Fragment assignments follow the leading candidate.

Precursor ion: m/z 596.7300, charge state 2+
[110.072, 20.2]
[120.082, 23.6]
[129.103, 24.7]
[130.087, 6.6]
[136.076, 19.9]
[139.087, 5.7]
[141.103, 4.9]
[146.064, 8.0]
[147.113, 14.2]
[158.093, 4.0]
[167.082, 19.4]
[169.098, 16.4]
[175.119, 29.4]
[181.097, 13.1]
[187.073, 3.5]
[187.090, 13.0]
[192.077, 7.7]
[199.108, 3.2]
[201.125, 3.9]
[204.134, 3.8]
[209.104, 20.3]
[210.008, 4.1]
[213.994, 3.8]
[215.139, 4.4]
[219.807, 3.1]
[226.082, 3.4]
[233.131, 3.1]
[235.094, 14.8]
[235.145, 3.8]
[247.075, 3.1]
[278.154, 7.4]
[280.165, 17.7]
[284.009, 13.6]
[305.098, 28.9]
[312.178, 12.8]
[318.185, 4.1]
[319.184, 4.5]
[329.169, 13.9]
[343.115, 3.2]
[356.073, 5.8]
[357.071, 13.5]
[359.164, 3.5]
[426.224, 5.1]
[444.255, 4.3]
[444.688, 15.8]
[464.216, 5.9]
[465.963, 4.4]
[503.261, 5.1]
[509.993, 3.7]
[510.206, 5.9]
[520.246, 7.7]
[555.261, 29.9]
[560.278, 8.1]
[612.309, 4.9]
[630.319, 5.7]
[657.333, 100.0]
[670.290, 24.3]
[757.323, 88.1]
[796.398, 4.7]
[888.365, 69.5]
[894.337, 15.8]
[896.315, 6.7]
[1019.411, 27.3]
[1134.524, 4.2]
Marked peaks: imm H 110.07 | a1+ 146.06 | y1-NH3+ 158.09 | y1+ 175.12 | b2+ 305.10 | y2+ 312.18 | y3+ 426.22 | y7++ 444.69 | y8++ 510.21 | y4+ 555.26 | y5+ 670.29 | y6+ 757.32 | y7+ 888.37 | y8+ 1019.41
Candidates, best first:
1. [Acetyl]-MMMSDENHR (90%)
Molecular formula: C45H73N15O17S3
Calculated monoisotopic mass: 1191.4471 Da
Share of listed intensity explained: 42%
Source protein: DDB1- and CUL4-associated factor 15 (DCAF15, Q66K64)
Residues the ladder does not order: none

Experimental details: The sample was prepared from Homo sapiens. These are HCD spectra.